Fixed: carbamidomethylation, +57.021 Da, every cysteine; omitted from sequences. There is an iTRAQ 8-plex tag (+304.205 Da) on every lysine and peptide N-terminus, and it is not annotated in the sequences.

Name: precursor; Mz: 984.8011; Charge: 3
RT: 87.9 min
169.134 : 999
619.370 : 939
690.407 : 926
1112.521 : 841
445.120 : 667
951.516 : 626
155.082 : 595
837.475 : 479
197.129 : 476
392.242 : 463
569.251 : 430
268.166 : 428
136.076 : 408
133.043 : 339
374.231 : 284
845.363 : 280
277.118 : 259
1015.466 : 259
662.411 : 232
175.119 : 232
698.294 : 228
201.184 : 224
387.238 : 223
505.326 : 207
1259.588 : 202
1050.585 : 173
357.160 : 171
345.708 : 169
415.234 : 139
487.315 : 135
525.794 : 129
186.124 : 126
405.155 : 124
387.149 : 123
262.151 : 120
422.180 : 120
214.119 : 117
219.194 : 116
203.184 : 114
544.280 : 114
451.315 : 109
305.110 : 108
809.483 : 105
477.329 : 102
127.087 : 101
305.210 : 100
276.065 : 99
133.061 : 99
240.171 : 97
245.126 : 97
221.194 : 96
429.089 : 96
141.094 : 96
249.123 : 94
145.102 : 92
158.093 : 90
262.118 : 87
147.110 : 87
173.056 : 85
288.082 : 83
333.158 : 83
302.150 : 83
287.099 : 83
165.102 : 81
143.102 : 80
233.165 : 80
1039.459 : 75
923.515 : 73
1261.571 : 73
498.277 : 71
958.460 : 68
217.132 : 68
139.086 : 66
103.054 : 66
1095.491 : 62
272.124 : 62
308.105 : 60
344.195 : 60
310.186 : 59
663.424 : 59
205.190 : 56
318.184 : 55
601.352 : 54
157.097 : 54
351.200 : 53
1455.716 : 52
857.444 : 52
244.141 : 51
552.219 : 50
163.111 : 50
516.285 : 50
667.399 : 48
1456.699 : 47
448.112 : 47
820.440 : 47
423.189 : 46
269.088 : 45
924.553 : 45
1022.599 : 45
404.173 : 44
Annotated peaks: [(175.119, "y1 +R"), (262.151, "y2 +S"), (422.180, "y3 +C"), (569.251, "y4 +F"), (698.294, "y5 +E"), (845.363, "y6 +F"), (423.189, "y6++"), (958.460, "y7 +L"), (1015.466, "y8 +G"), (1112.521, "y9 +P"), (1259.588, "y10 +F"), (1455.716, "y12 +PV"), (392.242, "b1 +S"), (505.326, "b2 +L"), (619.370, "b3 +N"), (690.407, "b4 +A"), (837.475, "b5 +F"), (951.516, "b6 +N"), (1050.585, "b7 +V"), (158.093, "y1-NH3"), (244.141, "y2-H2O"), (245.126, "y2-NH3"), (404.173, "y3-H2O"), (405.155, "y3-NH3"), (552.219, "y4-NH3"), (1095.491, "y9-NH3"), (487.315, "b2-H2O"), (601.352, "b3-H2O"), (820.440, "b5-NH3"), (477.329, "a2"), (662.411, "a4"), (809.483, "a5"), (923.515, "a6"), (1022.599, "a7"), (127.087, "PG-CO internal"), (155.082, "PG internal"), (157.097, "VG internal"), (169.134, "PV-CO internal"), (173.056, "GD internal"), (186.124, "NV-CO internal"), (197.129, "PV internal"), (214.119, "NV internal"), (249.123, "FE-CO internal"), (262.118, "FN internal"), (268.166, "PGL internal"), (272.124, "VGD internal"), (276.065, "DC internal"), (277.118, "FE internal"), (288.082, "GDD internal"), (302.150, "FPG internal"), (308.105, "FC internal"), (318.184, "GLF internal"), (333.158, "NAF internal"), (344.195, "PVF internal"), (357.160, "CPV internal"), (387.149, "VGDD internal"), (415.234, "FPGL internal"), (448.112, "GDDC internal"), (498.277, "PVFPG internal"), (544.280, "PGLFE internal"), (133.043, "imm(C(cam))"), (305.210, "intact tag"), (663.424, "a4 M+1"), (1456.699, "y12 M+1")]
Suggested sequence: SLNAFNVGDDCPVFPGLFEFCSR (0.99)
PTMs: only the fixed ones | Elemental formula: C125[13C]7H194N33[15N]O39S2 | Precursor error: -2.5 ppm | Cleavages seen: 18 of 22 | Precursor neutral mass: 2951.381 Da | Order not fixed by the main ion series: G8-C11, P12-V13

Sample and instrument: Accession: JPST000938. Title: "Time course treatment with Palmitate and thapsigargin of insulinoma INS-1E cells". Sample: Rattus rattus. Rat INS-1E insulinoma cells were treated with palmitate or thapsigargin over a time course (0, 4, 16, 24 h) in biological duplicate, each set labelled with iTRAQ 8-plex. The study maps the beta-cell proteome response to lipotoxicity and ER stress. The sample: material: INS-1E insulinoma cells; strain: INS-1E. Protease: trypsin. Instrument and fragmentation method: LTQ Orbitrap Velos, HCD.